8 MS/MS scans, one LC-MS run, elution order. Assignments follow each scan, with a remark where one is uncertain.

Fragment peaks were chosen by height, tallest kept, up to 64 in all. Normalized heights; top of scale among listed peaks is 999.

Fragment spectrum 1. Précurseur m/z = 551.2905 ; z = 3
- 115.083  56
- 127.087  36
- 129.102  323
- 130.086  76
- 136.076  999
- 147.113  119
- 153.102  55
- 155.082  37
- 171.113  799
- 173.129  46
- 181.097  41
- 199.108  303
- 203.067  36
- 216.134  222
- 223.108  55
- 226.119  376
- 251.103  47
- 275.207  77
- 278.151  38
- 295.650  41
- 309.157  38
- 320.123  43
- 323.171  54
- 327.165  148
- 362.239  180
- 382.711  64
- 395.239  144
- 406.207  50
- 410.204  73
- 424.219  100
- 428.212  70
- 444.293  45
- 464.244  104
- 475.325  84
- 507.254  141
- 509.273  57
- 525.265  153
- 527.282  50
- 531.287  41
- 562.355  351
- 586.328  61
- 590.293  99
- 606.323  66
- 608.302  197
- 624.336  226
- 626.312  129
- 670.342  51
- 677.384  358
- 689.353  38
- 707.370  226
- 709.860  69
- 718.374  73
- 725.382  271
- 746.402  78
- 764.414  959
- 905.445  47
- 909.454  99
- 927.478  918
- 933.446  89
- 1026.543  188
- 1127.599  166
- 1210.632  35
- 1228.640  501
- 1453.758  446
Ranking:
1. TPPQTTVYSDSLSKK 0.98
PTMs: none
Molecular formula: C72H118N18O26
Backbone bonds with an ion: 12 of 14
Neutral mass: 1650.850 Da
Peak annotations: y1-H2O 129.102, y1-NH3 130.086, immonium Y 136.076, y1 147.113, a2 171.113, b2-H2O 181.097, b2 199.108, int(SD) 203.067, int(SK) 216.134, int(YS-CO) 223.108, int(PQ) 226.119, int(YS) 251.103, y2 275.207, b3-H2O 278.151, int(PQT-H2O) 309.157, int(PPQ) 323.171, int(PQT) 327.165, y3 362.239, y7++ 382.711, b4-H2O 406.207, b4 424.219, int(PQTT) 428.212, y8++ 464.244, y4 475.325, b5-H2O 507.254, b5 525.265, int(PQTTV) 527.282, y5 562.355, b6-H2O 608.302, int(PPQTTV) 624.336, b6 626.312, y12-NH3++ 670.342, y6 677.384, b7-H2O 707.370, y13-H2O++ 718.374, b7 725.382, y7-H2O 746.402, y7 764.414, y8 927.478, y9 1026.543, y10 1127.599, y11-H2O 1210.632, y11 1228.640, y13 1453.758

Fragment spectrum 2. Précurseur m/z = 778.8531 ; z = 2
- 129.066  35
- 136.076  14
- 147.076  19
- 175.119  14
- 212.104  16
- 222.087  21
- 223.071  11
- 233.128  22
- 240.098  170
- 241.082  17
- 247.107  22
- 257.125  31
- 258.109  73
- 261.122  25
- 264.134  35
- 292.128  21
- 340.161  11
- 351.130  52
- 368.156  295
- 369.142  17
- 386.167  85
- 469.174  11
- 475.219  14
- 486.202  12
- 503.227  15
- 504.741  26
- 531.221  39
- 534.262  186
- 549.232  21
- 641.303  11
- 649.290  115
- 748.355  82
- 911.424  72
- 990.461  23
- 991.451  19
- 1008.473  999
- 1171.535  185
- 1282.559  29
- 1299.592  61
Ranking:
1. EQQYPYVDGGGSTR 0.99
PTMs: none
Molecular formula: C66H97N19O25
Backbone bonds with an ion: 8 of 13
Neutral mass: 1555.692 Da
Peak annotations: immonium Y 136.076, y1 175.119, int(YP-CO) 233.128, b2-H2O 240.098, b2-NH3 241.082, int(QQ) 257.125, b2 258.109, int(YP) 261.122, int(QY-CO) 264.134, int(QY) 292.128, b3-H2O 368.156, b3-NH3 369.142, b3 386.167, int(PYVD) 475.219, y10++ 504.741, b4-H2O 531.221, y6 534.262, b4 549.232, y12-H2O++ 641.303, y7 649.290, y8 748.355, y9 911.424, y10-H2O 990.461, y10-NH3 991.451, y10 1008.473, y11 1171.535, y12-NH3 1282.559, y12 1299.592

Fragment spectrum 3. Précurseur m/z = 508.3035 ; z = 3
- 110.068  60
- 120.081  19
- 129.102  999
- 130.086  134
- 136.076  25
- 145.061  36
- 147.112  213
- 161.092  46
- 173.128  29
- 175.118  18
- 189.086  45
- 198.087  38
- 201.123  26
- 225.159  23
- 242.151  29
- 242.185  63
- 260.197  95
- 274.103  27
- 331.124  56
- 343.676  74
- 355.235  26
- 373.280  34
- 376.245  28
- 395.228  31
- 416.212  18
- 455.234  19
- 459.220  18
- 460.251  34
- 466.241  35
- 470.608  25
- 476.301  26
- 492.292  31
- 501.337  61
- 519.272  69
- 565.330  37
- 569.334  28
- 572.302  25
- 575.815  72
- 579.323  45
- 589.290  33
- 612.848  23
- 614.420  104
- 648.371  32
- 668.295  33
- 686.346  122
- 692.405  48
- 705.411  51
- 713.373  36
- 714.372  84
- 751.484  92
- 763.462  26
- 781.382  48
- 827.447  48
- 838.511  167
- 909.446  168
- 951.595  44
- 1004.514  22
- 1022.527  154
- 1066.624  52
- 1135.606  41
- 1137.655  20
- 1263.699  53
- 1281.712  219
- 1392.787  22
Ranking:
1. LKGSADLSHIQIIK 0.99
PTMs: none
Molecular formula: C68H119N19O20
Backbone bonds with an ion: 13 of 13
Neutral mass: 1521.889 Da
Peak annotations: immonium H 110.068, y1-H2O 129.102, y1-NH3 130.086, y1 147.112, b2-NH3 225.159, b2 242.185, y2 260.197, int(SAD) 274.103, int(GSAD) 331.124, int(IQI) 355.235, y3 373.280, y6++ 376.245, int(SHIQ) 466.241, y13+++ 470.608, y8++ 476.301, int(HIQI) 492.292, y4 501.337, y10++ 569.334, b6 572.302, b11++ 575.815, y11++ 612.848, y5 614.420, y13++ 705.411, y6 751.484, y7 838.511, y8 951.595, y9 1066.624, y10 1137.655, b12 1263.699, y12 1281.712, y13-NH3 1392.787

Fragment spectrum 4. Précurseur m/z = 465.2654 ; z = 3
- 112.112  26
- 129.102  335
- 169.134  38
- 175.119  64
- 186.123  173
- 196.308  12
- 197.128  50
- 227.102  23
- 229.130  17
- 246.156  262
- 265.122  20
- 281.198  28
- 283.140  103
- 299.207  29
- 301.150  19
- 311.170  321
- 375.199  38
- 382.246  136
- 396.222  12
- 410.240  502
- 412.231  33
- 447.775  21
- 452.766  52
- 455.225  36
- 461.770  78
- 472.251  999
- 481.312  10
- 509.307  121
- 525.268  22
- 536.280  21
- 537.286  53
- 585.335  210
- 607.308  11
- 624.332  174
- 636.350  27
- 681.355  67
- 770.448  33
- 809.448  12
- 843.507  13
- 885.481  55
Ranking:
1. M(+15.99)VKPLSFKGDKK 0.35
2. another sequence or form 0.65
Neutral mass: 1392.774 Da
Peak annotations: b3 375.199, y7-H2O++ 396.222, y8-H2O++ 452.766, b4-NH3 455.225, y8++ 461.770, b4 472.251, b5 585.335, b11++ 624.332, y7 809.448

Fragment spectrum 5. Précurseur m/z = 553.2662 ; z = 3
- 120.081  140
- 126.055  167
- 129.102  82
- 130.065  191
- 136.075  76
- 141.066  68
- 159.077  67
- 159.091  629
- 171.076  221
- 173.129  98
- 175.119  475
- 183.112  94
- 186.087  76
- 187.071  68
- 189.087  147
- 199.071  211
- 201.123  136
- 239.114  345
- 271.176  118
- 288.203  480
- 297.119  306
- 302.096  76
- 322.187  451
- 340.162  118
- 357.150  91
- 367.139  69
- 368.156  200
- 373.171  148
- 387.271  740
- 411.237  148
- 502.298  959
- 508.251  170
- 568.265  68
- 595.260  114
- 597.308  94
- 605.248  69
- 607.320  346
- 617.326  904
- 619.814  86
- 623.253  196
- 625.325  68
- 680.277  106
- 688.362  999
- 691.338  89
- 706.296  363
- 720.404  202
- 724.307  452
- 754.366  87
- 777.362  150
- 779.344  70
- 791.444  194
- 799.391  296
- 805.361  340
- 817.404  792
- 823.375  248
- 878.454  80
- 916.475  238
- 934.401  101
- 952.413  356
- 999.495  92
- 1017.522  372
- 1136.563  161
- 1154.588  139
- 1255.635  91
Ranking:
1. ESWTHTVEADDVLR 0.99
PTMs: none
Molecular formula: C71H108N20O26
Backbone bonds with an ion: 11 of 13
Neutral mass: 1656.777 Da
Peak annotations: int(AD-CO) 159.077, immonium W 159.091, int(TV-CO) 173.129, y1 175.119, int(TV-H2O) 183.112, int(AD) 187.071, a2 189.087, b2-H2O 199.071, int(TV) 201.123, int(TH) 239.114, y2-NH3 271.176, y2 288.203, int(ADD) 302.096, int(THT) 340.162, y3 387.271, y4 502.298, y5 617.326, b5-H2O 623.253, y6 688.362, b6-H2O 724.307, y7-H2O 799.391, y7 817.404, b7-H2O 823.375, y8 916.475, b8-H2O 952.413, y9 1017.522, y10-H2O 1136.563, y10 1154.588, y11 1255.635

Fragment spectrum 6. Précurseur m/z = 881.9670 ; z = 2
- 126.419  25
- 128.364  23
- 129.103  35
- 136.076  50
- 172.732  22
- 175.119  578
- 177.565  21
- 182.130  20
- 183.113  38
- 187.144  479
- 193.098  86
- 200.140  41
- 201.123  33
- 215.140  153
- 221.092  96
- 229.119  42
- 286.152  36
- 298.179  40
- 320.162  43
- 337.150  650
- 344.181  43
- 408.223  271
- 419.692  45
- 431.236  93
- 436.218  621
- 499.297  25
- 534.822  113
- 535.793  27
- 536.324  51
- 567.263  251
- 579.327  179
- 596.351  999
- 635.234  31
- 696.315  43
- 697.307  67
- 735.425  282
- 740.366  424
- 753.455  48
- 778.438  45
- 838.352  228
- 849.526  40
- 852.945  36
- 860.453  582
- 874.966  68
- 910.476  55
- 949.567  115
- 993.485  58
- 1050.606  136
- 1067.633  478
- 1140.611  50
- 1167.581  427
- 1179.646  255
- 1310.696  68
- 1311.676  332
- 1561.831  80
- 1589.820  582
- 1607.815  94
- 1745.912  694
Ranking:
1. (-17.03)-QPQVMETTIRPPVQR 0.99
PTMs: cyclisation to pyroglutamate on the N-terminus
Molecular formula: C76H127N23O23S
Backbone bonds with an ion: 7 of 14
Neutral mass: 1761.919 Da
Peak annotations: y1 175.119, int(TI-CO) 187.144, int(TI) 215.140, y2-NH3 286.152, b3 337.150, a4 408.223, b4 436.218, y4 499.297, b5 567.263, y5-NH3 579.327, y5 596.351, y6-NH3 735.425, y9-NH3 1050.606, y9 1067.633, b10 1167.581, y10-NH3 1179.646, y11-NH3 1310.696

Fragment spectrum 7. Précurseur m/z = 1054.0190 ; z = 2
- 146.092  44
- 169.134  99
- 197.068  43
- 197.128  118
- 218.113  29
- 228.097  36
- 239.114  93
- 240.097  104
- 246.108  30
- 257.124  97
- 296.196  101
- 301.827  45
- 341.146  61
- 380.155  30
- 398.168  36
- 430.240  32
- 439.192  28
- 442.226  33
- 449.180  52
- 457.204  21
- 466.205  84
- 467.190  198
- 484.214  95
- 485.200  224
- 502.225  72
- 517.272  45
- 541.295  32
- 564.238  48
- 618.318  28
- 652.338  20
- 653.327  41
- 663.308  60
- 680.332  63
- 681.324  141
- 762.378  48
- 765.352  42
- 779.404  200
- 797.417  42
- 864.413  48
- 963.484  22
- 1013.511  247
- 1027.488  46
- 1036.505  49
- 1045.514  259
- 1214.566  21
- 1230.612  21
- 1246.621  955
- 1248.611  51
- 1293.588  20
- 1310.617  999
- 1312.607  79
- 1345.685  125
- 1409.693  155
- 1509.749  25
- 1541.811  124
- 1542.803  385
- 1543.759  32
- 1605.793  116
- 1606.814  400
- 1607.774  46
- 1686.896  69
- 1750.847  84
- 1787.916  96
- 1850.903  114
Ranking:
1. QQTGSPVVPWYVM(+15.99)TSGPTR 0.99
PTMs: oxidation on M13
Molecular formula: C93H143N25O29S
Backbone bonds with an ion: 9 of 18
Neutral mass: 2106.023 Da
Peak annotations: int(PV-CO) 169.134, int(PV) 197.128, int(TGS-H2O) 228.097, b2-H2O 239.114, b2-NH3 240.097, int(TGS) 246.108, b2 257.124, int(PVV) 296.196, b3-NH3 341.146, b4-NH3 398.168, y4 430.240, b5-H2O 484.214, b5-NH3 485.200, b5 502.225, y5 517.272, y6 618.318, b7-H2O 680.332, b7-NH3 681.324, y7 765.352, b8-H2O 779.404, b8 797.417, y9-CH4SO 963.484, y9 1027.488, y11-CH4SO 1246.621, y11-NH3 1293.588, y11 1310.617, y12-CH4SO 1345.685, y12 1409.693, y14-CH4SO 1541.811, y14 1605.793, y17 1850.903

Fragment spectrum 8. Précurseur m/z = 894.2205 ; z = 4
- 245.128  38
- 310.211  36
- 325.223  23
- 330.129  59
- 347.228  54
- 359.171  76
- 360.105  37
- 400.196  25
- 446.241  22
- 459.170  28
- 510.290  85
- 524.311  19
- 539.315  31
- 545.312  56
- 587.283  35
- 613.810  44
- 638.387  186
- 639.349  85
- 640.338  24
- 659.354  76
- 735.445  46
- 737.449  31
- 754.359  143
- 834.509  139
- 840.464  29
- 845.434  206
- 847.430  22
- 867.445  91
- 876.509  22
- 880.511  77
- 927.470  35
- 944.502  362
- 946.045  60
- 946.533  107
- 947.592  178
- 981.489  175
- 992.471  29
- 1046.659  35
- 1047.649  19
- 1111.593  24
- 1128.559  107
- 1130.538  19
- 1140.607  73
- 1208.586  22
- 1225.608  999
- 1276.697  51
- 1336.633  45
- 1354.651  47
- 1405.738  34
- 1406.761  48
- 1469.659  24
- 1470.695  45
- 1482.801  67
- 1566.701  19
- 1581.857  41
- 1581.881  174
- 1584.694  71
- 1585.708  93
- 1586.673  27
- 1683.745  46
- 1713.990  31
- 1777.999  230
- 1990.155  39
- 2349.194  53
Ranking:
1. KM(+15.99)AVVNWVPVKVDVPVIVDDEPFNLDEYLSK 0.99
PTMs: oxidation on M2
Molecular formula: C165H257N37O49S
Backbone bonds with an ion: 20 of 30
Neutral mass: 3572.853 Da
Peak annotations: int(PF) 245.128, int(PVI) 310.211, int(PVK) 325.223, int(VDD) 330.129, y3 347.228, int(PFN) 359.171, int(DDE) 360.105, int(VNW) 400.196, b4 446.241, int(VDDE) 459.170, y4 510.290, int(PVIVD) 524.311, int(PVKVD) 539.315, b5 545.312, int(PFNLD) 587.283, int(PVKVDV) 638.387, b6 659.354, y6 754.359, b7 845.434, y7 867.445, b8-NH3 927.470, b8 944.502, b17++ 946.045, y8 981.489, y9 1128.559, b10 1140.607, y10-NH3 1208.586, y10 1225.608, y11-H2O 1336.633, y11 1354.651, y12 1469.659, b13 1482.801, y13-H2O 1566.701, b14 1581.881, y13 1584.694, y13 M+1 1585.708, b16 1777.999, b18 1990.155

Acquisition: Species of origin: Sordaria macrospora. Conditions of this sample: strain: R19027 (wild type); genotype: wild type; genome: PRJNA391581; material: mycelium; time: 7 days; medium: BMM liquid medium; method: trypsin digestion, pH 8. Enzyme used for proteolysis: trypsin.